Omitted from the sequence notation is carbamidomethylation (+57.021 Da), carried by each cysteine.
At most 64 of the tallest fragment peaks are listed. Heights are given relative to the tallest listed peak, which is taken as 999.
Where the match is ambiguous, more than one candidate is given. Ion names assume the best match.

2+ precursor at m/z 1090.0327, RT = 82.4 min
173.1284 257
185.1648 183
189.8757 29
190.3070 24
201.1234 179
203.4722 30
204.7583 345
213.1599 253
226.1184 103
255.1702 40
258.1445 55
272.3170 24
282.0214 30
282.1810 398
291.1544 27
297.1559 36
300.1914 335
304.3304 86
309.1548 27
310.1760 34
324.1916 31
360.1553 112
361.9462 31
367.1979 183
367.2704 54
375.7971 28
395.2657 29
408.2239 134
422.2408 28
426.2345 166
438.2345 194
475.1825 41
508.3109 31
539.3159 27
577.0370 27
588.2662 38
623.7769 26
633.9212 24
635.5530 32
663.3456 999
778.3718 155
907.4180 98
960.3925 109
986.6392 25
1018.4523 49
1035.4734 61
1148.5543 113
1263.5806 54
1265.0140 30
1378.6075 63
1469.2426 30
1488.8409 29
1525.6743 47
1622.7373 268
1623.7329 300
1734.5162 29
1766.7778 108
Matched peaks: [(258.1445, "int(SIG)"), (282.1810, "int(VSI-H2O)"), (297.1559, "int(PQA)"), (300.1914, "int(VSI)"), (310.1760, "y2+"), (367.1979, "y3+"), (438.2345, "y4+"), (623.7769, "y11-NH3++"), (663.3456, "y6+"), (778.3718, "y7+"), (907.4180, "y8+"), (1018.4523, "y9-NH3+"), (1035.4734, "y9+"), (1148.5543, "y10+"), (1263.5806, "y11+")]
Possible identities: {"VVSIGSPFEDLQEDPQAGYK": "90%"}
Chemical formula: C97H147N23O34
Monoisotopic mass: 2178.0481 Da
Error: +1.3 ppm
Share of listed intensity explained: 44%
Backbone bonds with an ion: 9 of 19
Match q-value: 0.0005

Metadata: Proteolysis was carried out with trypsin. Spectrometer: Q Exactive.